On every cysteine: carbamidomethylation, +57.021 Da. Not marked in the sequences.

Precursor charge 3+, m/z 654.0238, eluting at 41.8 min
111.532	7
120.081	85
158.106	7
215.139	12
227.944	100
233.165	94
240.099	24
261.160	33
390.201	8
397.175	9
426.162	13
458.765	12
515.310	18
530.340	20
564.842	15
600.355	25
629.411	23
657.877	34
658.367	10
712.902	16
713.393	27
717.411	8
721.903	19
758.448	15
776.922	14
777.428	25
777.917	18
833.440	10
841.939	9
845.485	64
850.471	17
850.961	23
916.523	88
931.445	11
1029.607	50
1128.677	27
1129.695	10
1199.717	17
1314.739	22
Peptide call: FLEQQN(+0.98)AVLASEVNRLK
Match confidence: high, 98%
Modified residues: deamidation on N6
Elemental formula: C86H142N24O28
Error: +3.6 ppm
Cleavages seen: 12 of 16
Observed mass: 1959.050 Da
Residues the ladder does not order: F1-L2, N14-K17
Assignments: 530.340 -> y4, 629.411 -> y5, 758.448 -> y6, 845.485 -> y7, 916.523 -> y8, 458.765 -> y8++, 1029.607 -> y9, 515.310 -> y9++, 1128.677 -> y10, 564.842 -> y10++, 1199.717 -> y11, 600.355 -> y11++, 1314.739 -> y12, 657.877 -> y12++, 721.903 -> y13++, 261.160 -> b2, 390.201 -> b3, 931.445 -> b8, 712.902 -> y13-H2O++, 713.393 -> y13-NH3++, 776.922 -> y14-H2O++, 777.428 -> y14-NH3++, 841.939 -> b15-H2O++, 233.165 -> a2, 120.081 -> imm F

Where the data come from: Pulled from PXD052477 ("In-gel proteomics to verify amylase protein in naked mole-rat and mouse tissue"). The study's record names Mus musculus and Heterocephalus glaber. The sample: extract: in-gel tryptic digest. Digestion: trypsin. MS/MS on Orbitrap Exploris 480, fragmentation by HCD.